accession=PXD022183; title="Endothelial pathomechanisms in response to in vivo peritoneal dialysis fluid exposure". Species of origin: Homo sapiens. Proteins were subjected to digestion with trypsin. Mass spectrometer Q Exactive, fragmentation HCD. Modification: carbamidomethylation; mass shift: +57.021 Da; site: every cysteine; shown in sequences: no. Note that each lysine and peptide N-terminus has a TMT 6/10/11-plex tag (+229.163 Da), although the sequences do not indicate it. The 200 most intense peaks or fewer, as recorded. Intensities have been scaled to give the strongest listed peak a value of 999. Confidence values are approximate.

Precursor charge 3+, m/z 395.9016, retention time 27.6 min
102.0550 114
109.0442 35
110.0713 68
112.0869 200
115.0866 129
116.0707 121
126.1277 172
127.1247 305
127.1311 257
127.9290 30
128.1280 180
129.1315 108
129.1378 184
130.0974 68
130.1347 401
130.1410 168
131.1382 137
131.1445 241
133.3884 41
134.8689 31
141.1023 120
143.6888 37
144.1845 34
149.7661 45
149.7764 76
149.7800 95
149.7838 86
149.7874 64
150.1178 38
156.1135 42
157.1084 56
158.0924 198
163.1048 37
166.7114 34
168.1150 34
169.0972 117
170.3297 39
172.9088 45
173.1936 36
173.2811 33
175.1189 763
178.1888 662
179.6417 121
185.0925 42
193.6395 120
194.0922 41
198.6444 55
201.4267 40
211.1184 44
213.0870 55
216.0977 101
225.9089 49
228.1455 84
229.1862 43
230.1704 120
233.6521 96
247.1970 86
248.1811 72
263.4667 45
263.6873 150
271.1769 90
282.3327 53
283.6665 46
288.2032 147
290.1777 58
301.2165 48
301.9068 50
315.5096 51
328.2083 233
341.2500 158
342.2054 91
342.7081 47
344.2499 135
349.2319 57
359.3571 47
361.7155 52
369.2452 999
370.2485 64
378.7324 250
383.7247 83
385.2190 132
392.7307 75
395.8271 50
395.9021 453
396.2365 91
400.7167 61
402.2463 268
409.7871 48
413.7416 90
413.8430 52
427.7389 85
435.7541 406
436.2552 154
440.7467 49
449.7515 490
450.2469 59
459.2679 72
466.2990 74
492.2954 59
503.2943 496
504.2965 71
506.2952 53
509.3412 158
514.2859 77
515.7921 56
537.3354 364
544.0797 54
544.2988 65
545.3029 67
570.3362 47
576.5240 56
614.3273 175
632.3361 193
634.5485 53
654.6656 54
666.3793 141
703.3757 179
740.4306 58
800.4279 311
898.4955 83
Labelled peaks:
175.1189: y1
503.2943: y4
449.7515: b6 2+
395.9021: prec 3+
130.1347: reporter ion
537.3354: b3-NH3
800.4279: y7
127.1247: reporter ion
402.2463: y3
127.1311: reporter ion
131.1445: reporter ion
112.0869: R-NH3 immonium
158.0924: y1-NH3
632.3361: y5
129.1378: reporter ion
128.1280: reporter ion
703.3757: y6
614.3273: y5-H2O
126.1277: reporter ion
130.1410: reporter ion
288.2032: y2
666.3793: b4-NH3
131.1382: reporter ion
385.2190: y3-NH3
193.6395: b1 2+
230.1704: tag ion
102.0550: E immonium
129.1315: reporter ion
233.6521: b2-NH3 2+
396.2365: prec 3+ 13C
342.2054: b4 2+
271.1769: y2-NH3
383.7247: b5-H2O 2+
898.4955: b6
392.7307: b5 2+
466.2990: b2-NH3
504.2965: y4 13C
400.7167: y7 2+
157.1084: y1-H2O
506.2952: b7 2+
440.7467: b6-H2O 2+
342.7081: b4 2+ 13C
Best match: RPAETNLR [99%]
Calculated mass: 1184.6829 Da | Mass error: +0.1 ppm | Explained intensity: 52% | Bonds covered: 7 of 7 | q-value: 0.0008 | Protein match: Glutamine synthetase (GLUL, P15104) | Protein positions: 107-114 | Species: Homo sapiens | Residues whose order the peaks leave open: none